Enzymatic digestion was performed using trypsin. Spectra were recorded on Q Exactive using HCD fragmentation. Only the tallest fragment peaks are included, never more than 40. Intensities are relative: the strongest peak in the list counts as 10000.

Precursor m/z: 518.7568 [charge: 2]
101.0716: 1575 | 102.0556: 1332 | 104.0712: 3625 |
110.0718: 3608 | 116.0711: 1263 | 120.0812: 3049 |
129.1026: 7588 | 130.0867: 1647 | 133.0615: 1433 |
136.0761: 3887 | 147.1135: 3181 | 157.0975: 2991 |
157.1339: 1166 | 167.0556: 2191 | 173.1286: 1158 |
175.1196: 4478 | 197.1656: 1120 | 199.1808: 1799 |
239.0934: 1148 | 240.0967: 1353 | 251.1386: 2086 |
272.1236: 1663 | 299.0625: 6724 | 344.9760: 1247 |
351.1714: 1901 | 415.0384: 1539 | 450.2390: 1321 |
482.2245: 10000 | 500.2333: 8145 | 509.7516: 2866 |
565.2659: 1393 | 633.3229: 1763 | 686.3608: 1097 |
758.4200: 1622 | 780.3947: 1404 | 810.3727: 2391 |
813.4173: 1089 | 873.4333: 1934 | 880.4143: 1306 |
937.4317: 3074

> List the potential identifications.
1. VGDSIDVGM[+15.9949]K, 99%

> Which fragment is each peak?
147.11,y1
351.17,y3
450.24,y4
565.27,y5
880.41,y8
937.43,y9
157.10,b2
272.12,b3
130.09,y1-17
873.43,y9-64
129.10,a2
509.75,parent-18(2+)